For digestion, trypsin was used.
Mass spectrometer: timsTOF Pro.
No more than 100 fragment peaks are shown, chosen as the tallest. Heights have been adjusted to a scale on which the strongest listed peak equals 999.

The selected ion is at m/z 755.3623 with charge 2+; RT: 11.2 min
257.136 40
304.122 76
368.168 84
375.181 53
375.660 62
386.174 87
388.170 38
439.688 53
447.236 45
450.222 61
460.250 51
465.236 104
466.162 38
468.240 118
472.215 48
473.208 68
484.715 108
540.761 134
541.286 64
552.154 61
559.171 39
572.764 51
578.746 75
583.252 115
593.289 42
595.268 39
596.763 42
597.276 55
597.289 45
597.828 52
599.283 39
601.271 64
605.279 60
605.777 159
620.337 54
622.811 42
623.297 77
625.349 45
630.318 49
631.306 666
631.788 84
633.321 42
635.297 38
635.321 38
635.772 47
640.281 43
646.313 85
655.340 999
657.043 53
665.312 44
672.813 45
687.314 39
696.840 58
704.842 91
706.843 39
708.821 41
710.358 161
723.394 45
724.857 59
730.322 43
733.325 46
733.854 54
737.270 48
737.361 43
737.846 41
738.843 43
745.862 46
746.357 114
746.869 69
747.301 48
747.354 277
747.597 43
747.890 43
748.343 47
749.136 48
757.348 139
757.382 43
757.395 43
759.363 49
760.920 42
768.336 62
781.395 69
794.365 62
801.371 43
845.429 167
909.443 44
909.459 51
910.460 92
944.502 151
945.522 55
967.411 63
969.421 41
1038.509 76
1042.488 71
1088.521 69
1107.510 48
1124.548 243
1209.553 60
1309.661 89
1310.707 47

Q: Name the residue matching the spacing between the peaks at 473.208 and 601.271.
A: The observed gap, 128.063, agrees with the residue mass of glutamine (Q), 128.059.

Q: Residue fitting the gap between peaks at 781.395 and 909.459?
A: The gap comes to 128.064. The residue that fits is glutamine (Q), residue mass 128.059.

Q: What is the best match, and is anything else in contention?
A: TFHSQQALEYGTK 0.99

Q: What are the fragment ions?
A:
368.168	b3-H2O+
386.174	b3+
468.240	y4+
473.208	b4+
583.252	b5-H2O+
597.289	y5+
601.271	b5+
631.306	y11++
631.788	b11++
704.842	y12++
710.358	y6+
746.357	precursor-H2O++
781.395	y7+
909.459	y8+
1042.488	b9+
1107.510	y10-NH3+
1124.548	y10+

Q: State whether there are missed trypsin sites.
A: None present.